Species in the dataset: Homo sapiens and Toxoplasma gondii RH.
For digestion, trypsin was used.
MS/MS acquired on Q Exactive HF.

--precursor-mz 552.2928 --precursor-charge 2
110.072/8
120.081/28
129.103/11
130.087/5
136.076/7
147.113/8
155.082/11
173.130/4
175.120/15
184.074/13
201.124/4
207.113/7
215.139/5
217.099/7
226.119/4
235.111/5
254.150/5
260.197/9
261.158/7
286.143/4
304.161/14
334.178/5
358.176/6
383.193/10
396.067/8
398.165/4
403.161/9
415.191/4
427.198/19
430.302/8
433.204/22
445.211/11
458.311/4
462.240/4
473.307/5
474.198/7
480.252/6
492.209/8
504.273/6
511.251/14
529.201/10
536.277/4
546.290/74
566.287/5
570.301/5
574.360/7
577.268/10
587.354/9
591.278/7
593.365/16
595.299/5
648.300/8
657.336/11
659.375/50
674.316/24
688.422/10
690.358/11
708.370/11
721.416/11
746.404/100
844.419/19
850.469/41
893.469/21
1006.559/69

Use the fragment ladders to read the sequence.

Precursor neutral mass is 1102.571 Da (m/z 552.2928, charge state 2+).

y ladder, read from the C-terminal end, beginning with water plus a proton (19.018):
y1 175.120: +156.102 = R
y2 304.161: +129.041 = E
y3 433.204: +129.043 = E
y4 546.290: +113.086 = L/I
y5 659.375: +113.085 = L/I
y6 746.404: +87.029 = S
y7 893.469: +147.065 = F
Between the last y ion and the whole peptide (MH+): 210.11 = an unresolved gap

b ions, from the N-terminus, starting at a proton (1.007):
b? 358.176: +357.169 = an unresolved gap
b? 445.211: +87.035 = S

Sequence with mass gaps: [210.11]FSLLEER. Mass does not tell L from I, so L stands for either.

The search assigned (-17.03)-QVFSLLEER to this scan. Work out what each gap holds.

Gap 210.11 -> (-17.03)-QV (210.100)
Its calculated mass is 1102.566 Da, and the precursor gives 1102.571.

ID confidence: 99%
Peak annotations: imm F at 120.081, int. SL-CO at 173.130, y1 at 175.120, int. SL at 201.124, y2 at 304.161, int. VFS at 334.178, b3 at 358.176, y3-H2O at 415.191, b4-H2O at 427.198, y3 at 433.204, b4 at 445.211, y4 at 546.290, y5 at 659.375, y6 at 746.404, y7 at 893.469